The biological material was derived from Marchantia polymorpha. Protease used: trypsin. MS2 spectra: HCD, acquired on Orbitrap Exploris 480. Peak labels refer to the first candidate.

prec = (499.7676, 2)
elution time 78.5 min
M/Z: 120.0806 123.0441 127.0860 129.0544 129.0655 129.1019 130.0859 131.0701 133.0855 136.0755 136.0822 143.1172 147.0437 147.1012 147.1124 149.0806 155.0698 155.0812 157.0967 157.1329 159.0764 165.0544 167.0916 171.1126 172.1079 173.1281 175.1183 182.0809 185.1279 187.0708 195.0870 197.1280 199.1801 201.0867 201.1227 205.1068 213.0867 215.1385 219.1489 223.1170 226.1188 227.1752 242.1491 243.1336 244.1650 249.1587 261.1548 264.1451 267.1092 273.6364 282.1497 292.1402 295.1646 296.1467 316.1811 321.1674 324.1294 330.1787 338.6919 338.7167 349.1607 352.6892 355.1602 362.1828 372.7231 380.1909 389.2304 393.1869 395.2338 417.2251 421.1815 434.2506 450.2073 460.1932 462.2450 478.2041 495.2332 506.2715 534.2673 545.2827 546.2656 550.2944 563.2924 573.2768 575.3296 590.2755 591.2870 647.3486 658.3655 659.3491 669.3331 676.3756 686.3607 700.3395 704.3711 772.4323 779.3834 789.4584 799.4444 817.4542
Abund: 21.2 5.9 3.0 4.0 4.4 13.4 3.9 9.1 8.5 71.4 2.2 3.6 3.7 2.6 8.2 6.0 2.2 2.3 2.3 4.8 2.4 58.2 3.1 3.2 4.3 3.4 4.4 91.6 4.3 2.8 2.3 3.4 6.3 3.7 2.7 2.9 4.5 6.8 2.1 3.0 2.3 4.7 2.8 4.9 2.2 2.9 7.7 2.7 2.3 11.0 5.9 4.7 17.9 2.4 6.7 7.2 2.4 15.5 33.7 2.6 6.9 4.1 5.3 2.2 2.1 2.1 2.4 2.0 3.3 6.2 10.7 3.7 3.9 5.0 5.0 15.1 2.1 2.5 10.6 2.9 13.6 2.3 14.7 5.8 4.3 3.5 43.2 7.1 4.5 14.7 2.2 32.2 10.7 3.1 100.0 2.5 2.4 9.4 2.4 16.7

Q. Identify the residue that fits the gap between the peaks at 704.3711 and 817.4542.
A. It works out to 113.0831, which fits leucine or isoleucine (L/I) (residue mass 113.0841).

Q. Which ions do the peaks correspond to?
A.
182.0809: y1 +Y
295.1646: y2 +L
155.0812: b2 +GP
349.1607: b4 +GH
478.2041: b5 +E
591.2870: b6 +L
296.1467: b6 2+
704.3711: b7 +L
352.6892: b7 2+
817.4542: b8 +L
460.1932: b5-H2O
573.2768: b6-H2O
686.3607: b7-H2O
799.4444: b8-H2O
127.0860: a2
321.1674: a4
450.2073: a5
563.2924: a6
676.3756: a7
789.4584: a8
167.0916: GH-CO internal
195.0870: GH internal
199.1801: LL-CO internal
215.1385: EL-CO internal
227.1752: LL internal
243.1336: EL internal
267.1092: HE internal
292.1402: PGH internal
324.1294: GHE internal
362.1828: HEL-H2O internal
380.1909: HEL internal
421.1815: PGHE internal
534.2673: PGHEL internal
647.3486: PGHELL internal
136.0755: imm(Y)

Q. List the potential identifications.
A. {"GPGHELLLY": "99%"}

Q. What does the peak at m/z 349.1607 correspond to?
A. That's b4 at m/z 349.1607, in other words the first 4 residues (GPGH), charge 1+.

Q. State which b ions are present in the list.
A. b2, b4, b5, b6, b7 and b8.